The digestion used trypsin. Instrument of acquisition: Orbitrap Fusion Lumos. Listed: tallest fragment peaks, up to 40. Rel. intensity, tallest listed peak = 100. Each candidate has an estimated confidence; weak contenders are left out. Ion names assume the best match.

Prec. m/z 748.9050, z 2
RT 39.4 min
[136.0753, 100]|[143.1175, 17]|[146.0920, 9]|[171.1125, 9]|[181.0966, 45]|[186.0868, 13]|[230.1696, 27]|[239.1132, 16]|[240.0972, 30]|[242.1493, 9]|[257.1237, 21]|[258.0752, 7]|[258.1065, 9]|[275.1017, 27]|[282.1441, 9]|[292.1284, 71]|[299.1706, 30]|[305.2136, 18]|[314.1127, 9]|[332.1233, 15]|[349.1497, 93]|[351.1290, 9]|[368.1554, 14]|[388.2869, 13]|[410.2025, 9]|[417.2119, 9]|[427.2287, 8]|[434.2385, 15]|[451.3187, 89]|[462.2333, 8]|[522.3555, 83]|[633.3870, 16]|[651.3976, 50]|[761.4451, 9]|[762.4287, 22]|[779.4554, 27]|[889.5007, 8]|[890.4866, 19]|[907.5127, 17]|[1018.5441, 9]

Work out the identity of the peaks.
m/z 136.0753: Imm-Y
m/z 349.1497: b3
m/z 451.3187: y1
m/z 522.3555: y2
m/z 292.1284: b2
m/z 651.3976: y3
m/z 240.0972: QE-H2O internal
m/z 299.1706: QGL internal
m/z 275.1017: b2-NH3
m/z 779.4554: y4
m/z 762.4287: y4-NH3
m/z 257.1237: QQ internal
m/z 890.4866: y5-NH3
m/z 305.2136: whole tag
m/z 907.5127: y5
m/z 143.1175: GL-CO internal
m/z 633.3870: y3-H2O
m/z 332.1233: b3-NH3
m/z 434.2385: a4
m/z 186.0868: QG internal
m/z 761.4451: y4-H2O
m/z 1018.5441: y6-NH3
m/z 171.1125: GL internal
m/z 242.1493: LQ internal
m/z 258.1065: QE internal
m/z 889.5007: y5-H2O
m/z 462.2333: b4
m/z 427.2287: QGLQ internal

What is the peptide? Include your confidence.
YQGLQQQEAK(tmtpro)
Assignment confidence: very high
Close rivals: none close

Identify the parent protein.
Early endosome antigen 1 (Eea1, Q8BL66), residues 116 to 125.

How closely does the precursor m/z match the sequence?
Calculated m/z 748.9050 implies an error of -0.1 ppm.

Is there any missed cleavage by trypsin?
Missed sites: 0.

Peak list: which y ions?
y1, y2, y3, y4 and y5.